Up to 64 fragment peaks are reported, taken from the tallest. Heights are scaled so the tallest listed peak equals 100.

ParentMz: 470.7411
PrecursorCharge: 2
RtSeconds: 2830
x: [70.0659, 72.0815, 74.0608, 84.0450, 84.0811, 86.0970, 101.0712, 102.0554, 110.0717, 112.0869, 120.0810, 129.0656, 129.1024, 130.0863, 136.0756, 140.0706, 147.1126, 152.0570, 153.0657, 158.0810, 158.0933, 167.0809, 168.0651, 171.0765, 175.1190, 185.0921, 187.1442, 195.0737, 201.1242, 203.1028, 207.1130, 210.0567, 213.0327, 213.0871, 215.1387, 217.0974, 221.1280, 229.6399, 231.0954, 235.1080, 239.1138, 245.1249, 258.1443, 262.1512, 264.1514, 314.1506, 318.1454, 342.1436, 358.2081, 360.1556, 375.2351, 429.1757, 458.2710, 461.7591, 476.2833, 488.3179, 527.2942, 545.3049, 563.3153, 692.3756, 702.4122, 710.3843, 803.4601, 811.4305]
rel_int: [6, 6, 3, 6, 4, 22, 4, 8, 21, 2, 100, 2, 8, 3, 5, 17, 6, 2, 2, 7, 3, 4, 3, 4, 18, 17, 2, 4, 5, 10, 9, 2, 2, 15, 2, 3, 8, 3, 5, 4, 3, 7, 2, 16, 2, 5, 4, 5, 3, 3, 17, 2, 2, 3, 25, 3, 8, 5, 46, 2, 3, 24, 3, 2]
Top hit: ETFSTLSR
How sure: 99%
Other candidates: none found
Elemental formula: C40H65N11O15
Calculated mass: 939.4662 Da
Bonds covered: 7 of 7
Species: Caenorhabditis elegans
Observed mass: 939.468 Da
Explained peaks:
74.0608	immonium T
84.0450	immonium E-H2O
86.0970	immonium L/I
102.0554	a1
112.0869	immonium R-NH3
120.0810	immonium F
158.0933	y1-NH3
175.1190	y1
187.1442	int. TL-CO
201.1242	int. LS
203.1028	a2
207.1130	int. FS-CO
213.0871	b2-H2O
215.1387	int. TL
217.0974	int. FS-H2O
229.6399	y4-H2O²⁺
231.0954	b2
235.1080	int. FS
245.1249	y2-NH3
262.1512	y2
358.2081	y3-NH3
360.1556	b3-H2O
375.2351	y3
458.2710	y4-H2O
476.2833	y4
545.3049	y5-H2O
563.3153	y5
692.3756	y6-H2O
710.3843	y6
811.4305	y7

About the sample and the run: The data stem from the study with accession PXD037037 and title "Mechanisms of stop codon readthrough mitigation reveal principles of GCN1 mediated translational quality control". The study covers Caenorhabditis elegans and Homo sapiens. Digestion was done with trypsin. Spectra were acquired by HCD fragmentation; the instrument was Q Exactive HF.